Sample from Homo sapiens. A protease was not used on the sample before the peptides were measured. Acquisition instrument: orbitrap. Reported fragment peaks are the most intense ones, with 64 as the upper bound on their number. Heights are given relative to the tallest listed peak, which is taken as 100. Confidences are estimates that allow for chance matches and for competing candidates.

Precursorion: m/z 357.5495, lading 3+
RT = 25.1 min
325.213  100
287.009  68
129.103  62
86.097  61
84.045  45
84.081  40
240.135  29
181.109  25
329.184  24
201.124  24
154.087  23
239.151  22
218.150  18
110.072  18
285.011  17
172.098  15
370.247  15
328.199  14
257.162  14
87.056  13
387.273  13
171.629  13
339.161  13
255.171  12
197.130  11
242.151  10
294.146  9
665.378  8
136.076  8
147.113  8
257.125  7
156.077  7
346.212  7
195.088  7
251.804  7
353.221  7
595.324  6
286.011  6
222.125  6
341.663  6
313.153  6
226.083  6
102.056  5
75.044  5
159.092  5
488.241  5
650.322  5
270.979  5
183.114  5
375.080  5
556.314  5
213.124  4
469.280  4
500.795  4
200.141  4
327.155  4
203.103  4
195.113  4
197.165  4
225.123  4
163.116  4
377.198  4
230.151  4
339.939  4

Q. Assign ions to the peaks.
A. 218.15 y2+ | 346.21 y3+ | 230.15 y4++ | 257.16 b2+ | 370.25 b3+ | 200.14 y2-H2O+ | 201.12 y2-NH3+ | 328.20 y3-H2O+ | 329.18 y3-NH3+ | 556.31 y5-NH3+ | 239.15 b2-H2O+ | 240.14 b2-NH3+ | 353.22 b3-NH3+ | 595.32 b5-NH3+ | 469.28 int IQNL | 84.05 imm. Q-NH3 | 84.08 imm. K-NH3 | 86.10 imm. L/I | 87.06 imm. N

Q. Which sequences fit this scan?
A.
1) KQIQNLQKA: 0.99

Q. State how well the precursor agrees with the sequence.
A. Calculated m/z 357.5487 implies an error of +2.1 ppm.